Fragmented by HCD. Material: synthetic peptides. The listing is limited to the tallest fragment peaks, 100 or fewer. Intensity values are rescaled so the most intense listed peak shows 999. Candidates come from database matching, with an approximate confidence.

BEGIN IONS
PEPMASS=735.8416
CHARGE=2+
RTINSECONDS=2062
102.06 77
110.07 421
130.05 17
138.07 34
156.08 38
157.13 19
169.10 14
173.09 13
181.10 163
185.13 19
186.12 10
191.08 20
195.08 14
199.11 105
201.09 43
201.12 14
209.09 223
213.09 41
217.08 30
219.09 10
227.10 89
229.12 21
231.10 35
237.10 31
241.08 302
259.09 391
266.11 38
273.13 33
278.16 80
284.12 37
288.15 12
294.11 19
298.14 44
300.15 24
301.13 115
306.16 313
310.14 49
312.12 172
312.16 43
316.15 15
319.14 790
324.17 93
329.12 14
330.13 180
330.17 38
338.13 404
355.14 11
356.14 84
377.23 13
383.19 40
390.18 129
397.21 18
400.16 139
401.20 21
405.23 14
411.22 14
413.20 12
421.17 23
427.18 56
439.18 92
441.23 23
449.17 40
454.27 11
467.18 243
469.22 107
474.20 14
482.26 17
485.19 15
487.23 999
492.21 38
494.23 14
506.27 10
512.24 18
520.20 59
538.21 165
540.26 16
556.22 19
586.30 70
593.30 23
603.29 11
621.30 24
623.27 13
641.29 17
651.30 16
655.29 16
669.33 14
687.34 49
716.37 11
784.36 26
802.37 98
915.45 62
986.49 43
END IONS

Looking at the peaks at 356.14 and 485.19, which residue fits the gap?
The spacing of 129.05 matches glutamate (E), whose residue mass is 129.04.

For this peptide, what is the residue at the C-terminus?
The residue is tyrosine (Y).

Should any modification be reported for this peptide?
No, nothing to report.

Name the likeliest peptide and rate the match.
EPEEALDTVPAHY
Confidence in the match: firm, 99%
Other possibilities: nothing close

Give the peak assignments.
m/z 102.06: a1
m/z 110.07: imm H
m/z 157.13: internal AL-CO
m/z 169.10: internal PA
m/z 173.09: internal EA-CO
m/z 185.13: internal AL
m/z 199.11: a2
m/z 201.09: internal EA
m/z 201.12: internal TV
m/z 209.09: b2-H2O
m/z 217.08: internal DT
m/z 227.10: b2
m/z 229.12: internal LD
m/z 231.10: internal EE-CO
m/z 241.08: internal EE-H2O
m/z 259.09: internal EE
m/z 298.14: internal DTV-H2O
m/z 300.15: internal ALD
m/z 301.13: y2-H2O
m/z 306.16: internal PAH
m/z 312.12: internal EEA-H2O
m/z 312.16: internal LDT-H2O
m/z 316.15: internal DTV
m/z 319.14: y2
m/z 330.13: internal EEA
m/z 330.17: internal LDT
m/z 338.13: b3-H2O
m/z 356.14: b3
m/z 390.18: y3
m/z 401.20: internal ALDT
m/z 405.23: internal VPAH
m/z 413.20: internal DTVP
m/z 427.18: internal PEEA
m/z 467.18: b4-H2O
m/z 469.22: y4-H2O
m/z 485.19: b4
m/z 487.23: y4
m/z 538.21: b5-H2O
m/z 540.26: internal PEEAL
m/z 556.22: b5
m/z 586.30: y5
m/z 651.30: b6-H2O
m/z 655.29: internal PEEALD
m/z 687.34: y6
m/z 784.36: y7-H2O
m/z 802.37: y7
m/z 915.45: y8
m/z 986.49: y9

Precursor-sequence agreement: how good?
+0.8 ppm, based on a calculated m/z of 735.8410.

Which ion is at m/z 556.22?
Peak m/z 556.22 -> b5: the first 5 residues (EPEEA), charge 1+.

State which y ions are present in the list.
y2, y3, y4, y5, y6, y7, y8 and y9.

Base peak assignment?
m/z 487.23 is assigned as y4, that is, the last 4 residues (PAHY), charge 1+.